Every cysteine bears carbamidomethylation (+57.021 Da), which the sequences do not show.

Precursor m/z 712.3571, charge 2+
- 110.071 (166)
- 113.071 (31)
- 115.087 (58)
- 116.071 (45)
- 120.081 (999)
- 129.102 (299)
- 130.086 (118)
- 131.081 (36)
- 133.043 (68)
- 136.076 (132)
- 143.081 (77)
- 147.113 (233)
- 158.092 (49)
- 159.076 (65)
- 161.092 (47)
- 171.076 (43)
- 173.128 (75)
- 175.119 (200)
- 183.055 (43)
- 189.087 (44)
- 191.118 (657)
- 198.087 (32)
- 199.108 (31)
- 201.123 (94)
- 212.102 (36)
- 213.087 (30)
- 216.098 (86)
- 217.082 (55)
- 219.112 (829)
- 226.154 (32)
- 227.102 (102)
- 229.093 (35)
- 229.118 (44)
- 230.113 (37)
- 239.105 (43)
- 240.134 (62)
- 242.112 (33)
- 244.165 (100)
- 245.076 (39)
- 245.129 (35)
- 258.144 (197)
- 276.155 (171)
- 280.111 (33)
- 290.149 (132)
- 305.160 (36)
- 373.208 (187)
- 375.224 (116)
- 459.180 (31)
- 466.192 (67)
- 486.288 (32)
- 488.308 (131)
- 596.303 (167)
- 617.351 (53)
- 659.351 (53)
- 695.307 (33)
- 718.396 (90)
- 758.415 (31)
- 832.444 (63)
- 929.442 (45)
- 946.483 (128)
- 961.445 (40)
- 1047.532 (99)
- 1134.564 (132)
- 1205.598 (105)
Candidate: FAASTNNTELVEK, probability 99%
PTMs: none; Calculated mass: 1422.6991 Da; Precursor mass error: +0.4 ppm; Matched intensity: 72%; Bonds covered: 11 of 12; Precursor neutral mass: 1422.700 Da; Residues the ladder does not order: F1-A2
Fragment annotation: 115.09 is internal AA-CO, 120.08 is imm. F, 129.10 is y1-H2O, 130.09 is y1-NH3, 131.08 is internal AS-CO, 143.08 is internal AA, 147.11 is y1, 159.08 is internal AS, 161.09 is internal ST-CO, 171.08 is internal ST-H2O, 189.09 is internal ST, 191.12 is a2, 198.09 is internal TN-H2O, 201.12 is internal VE-CO, 212.10 is internal AAS-H2O, 216.10 is internal TN, 219.11 is b2, 229.09 is internal NN, 229.12 is internal VE, 230.11 is internal AAS, 258.14 is y2-H2O, 276.16 is y2, 290.15 is b3, 375.22 is y3, 459.18 is internal NNTE, 488.31 is y4, 617.35 is y5, 718.40 is y6, 832.44 is y7, 946.48 is y8, 1047.53 is y9, 1134.56 is y10, 1205.60 is y11

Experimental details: The study's record names Spodoptera frugiperda and Trichoplusia ni. Recorded for this sample: strain: Sf21; material: cells; extract: tryptic peptides, high pH reversed-phase prefractionated; method: MaxQuant Andromeda peak list, HCD FTMS. The proteins were cleaved with trypsin. Fragment m/z values are singly charged equivalents where a charge could be assigned, and as recorded otherwise.